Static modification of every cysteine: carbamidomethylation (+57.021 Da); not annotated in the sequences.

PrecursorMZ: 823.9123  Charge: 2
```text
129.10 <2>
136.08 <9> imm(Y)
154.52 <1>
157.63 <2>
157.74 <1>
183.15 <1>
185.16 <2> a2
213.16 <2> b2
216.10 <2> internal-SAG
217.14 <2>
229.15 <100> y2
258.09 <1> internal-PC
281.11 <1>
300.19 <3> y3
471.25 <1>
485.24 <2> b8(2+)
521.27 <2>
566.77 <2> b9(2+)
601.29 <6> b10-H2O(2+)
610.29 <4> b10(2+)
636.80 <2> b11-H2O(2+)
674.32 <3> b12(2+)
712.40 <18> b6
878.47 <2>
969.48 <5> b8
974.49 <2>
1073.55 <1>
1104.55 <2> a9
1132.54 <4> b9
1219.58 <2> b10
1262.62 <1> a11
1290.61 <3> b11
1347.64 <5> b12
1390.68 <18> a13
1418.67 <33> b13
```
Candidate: VIVREDPCYSAGAPL
Certainty: 99%
Modified residues: only the fixed ones
Elemental formula: C72H115N19O23S
Backbone bonds with an ion: 8 of 14
Source protein: Pleckstrin homology domain-containing family B member 1 (PLEKHB1, Q9UF11)
Termini: one end was not made by the enzyme
Order taken from the database: V1-I2, V3-D6, P7-C8, P14-L15

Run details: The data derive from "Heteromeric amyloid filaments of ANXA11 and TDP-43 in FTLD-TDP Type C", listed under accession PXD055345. The sample comes from Homo sapiens. Sample conditions: material: prefrontal cortex, sarkosyl-insoluble filament extract; clinical group: FTLD-TDP type C; extract: sarkosyl-insoluble, chymotrypsin digest; fraction: 2. The digestion used chymotrypsin. Instrument = Q Exactive Plus; fragmentation = HCD.